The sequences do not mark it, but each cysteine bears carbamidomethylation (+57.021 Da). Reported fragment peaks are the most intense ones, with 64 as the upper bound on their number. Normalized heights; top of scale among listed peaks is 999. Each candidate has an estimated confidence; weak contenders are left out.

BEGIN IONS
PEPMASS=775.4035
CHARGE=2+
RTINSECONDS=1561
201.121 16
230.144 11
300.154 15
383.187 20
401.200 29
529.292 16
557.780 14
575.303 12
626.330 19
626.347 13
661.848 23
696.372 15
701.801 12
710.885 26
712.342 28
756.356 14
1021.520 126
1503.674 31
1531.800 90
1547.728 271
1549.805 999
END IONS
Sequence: EVATKPEVTLGDYK (prob. 0.90)
Modified residues: none
Formula: C69H112N16O24
Calculated mass: 1548.8035 Da
Precursor error: -7.2 ppm
Share of listed intensity explained: 71%
Bond coverage: 5 of 13
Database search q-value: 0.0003
Labelled peaks:
201.121  a2
300.154  b3
383.187  b4-H2O
401.200  b4
529.292  b5
575.303  y10²⁺
626.347  b6
710.885  y13²⁺
1021.520  y9
1549.805  p

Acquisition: Enzyme: trypsin.